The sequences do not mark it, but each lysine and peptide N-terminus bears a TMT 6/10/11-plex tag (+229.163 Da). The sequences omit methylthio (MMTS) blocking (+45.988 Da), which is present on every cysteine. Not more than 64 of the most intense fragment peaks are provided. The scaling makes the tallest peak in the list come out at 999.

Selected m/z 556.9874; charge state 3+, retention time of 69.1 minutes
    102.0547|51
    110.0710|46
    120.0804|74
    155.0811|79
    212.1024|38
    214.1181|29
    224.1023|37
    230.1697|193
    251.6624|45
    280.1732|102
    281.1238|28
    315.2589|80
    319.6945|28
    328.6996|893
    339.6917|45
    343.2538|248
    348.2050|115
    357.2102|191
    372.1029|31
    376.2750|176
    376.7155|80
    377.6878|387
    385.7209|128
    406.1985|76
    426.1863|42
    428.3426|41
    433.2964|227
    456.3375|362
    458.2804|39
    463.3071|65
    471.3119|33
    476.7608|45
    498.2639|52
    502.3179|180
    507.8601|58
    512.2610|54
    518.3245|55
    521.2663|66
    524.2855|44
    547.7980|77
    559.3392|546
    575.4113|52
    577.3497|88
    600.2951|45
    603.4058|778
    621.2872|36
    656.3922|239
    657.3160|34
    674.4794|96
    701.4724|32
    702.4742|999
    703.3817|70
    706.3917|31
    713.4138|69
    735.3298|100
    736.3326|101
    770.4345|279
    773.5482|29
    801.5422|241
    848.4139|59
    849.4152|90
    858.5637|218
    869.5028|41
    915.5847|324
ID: IIFVVGGPGS(+79.97)GK
Confidence: 0.99
Calculated mass: 1667.9417 Da
Cleavages seen: 11 of 11
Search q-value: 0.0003
Protein match: Adenylate kinase isoenzyme 1 (Ak1, Q9R0Y5)
Order not shown by the fragments: none
What each peak is:
    102.0547|51 [unknown]
    110.0710|46 [unknown]
    120.0804|74 [imm(F)]
    155.0811|79 [int. GP]
    212.1024|38 [int. GGP]
    214.1181|29 [int. VGG]
    224.1023|37 [unknown]
    230.1697|193 [tag ion]
    251.6624|45 [y3-H3PO4 2+]
    280.1732|102 [y4-H3PO4 2+]
    281.1238|28 [unknown]
    315.2589|80 [a1]
    319.6945|28 [unknown]
    328.6996|893 [y5-H3PO4 2+]
    339.6917|45 [unknown]
    343.2538|248 [b1]
    348.2050|115 [unknown]
    357.2102|191 [y6-H3PO4 2+]
    372.1029|31 [unknown]
    376.2750|176 [y1]
    376.7155|80 [unknown]
    377.6878|387 [y5 2+]
    385.7209|128 [y7-H3PO4 2+]
    406.1985|76 [y6 2+]
    426.1863|42 [unknown]
    428.3426|41 [a2]
    433.2964|227 [y2]
    456.3375|362 [b2]
    458.2804|39 [unknown]
    463.3071|65 [unknown]
    471.3119|33 [unknown]
    476.7608|45 [unknown]
    498.2639|52 [unknown]
    502.3179|180 [y3-H3PO4]
    507.8601|58 [unknown]
    512.2610|54 [unknown]
    518.3245|55 [unknown]
    521.2663|66 [unknown]
    524.2855|44 [unknown]
    547.7980|77 [unknown]
    559.3392|546 [y4-H3PO4]
    575.4113|52 [a3]
    577.3497|88 [unknown]
    600.2951|45 [y3]
    603.4058|778 [b3]
    621.2872|36 [unknown]
    656.3922|239 [y5-H3PO4]
    657.3160|34 [y4]
    674.4794|96 [a4]
    701.4724|32 [unknown]
    702.4742|999 [b4]
    703.3817|70 [unknown]
    706.3917|31 [unknown]
    713.4138|69 [y6-H3PO4]
    735.3298|100 [unknown]
    736.3326|101 [unknown]
    770.4345|279 [y7-H3PO4]
    773.5482|29 [a5]
    801.5422|241 [b5]
    848.4139|59 [unknown]
    849.4152|90 [unknown]
    858.5637|218 [b6]
    869.5028|41 [y8-H3PO4]
    915.5847|324 [b7]

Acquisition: Sample species: Mus musculus. Sample conditions: strain: C57BL/6J; material: quadriceps muscle; extract: TiO2 phosphopeptide enrichment (acetyl-lysine flow-through); sex: female; mixed groups: young, aged, aged + Corylin, pooled reference. Proteins were digested with trypsin. Recorded on Orbitrap Fusion Lumos.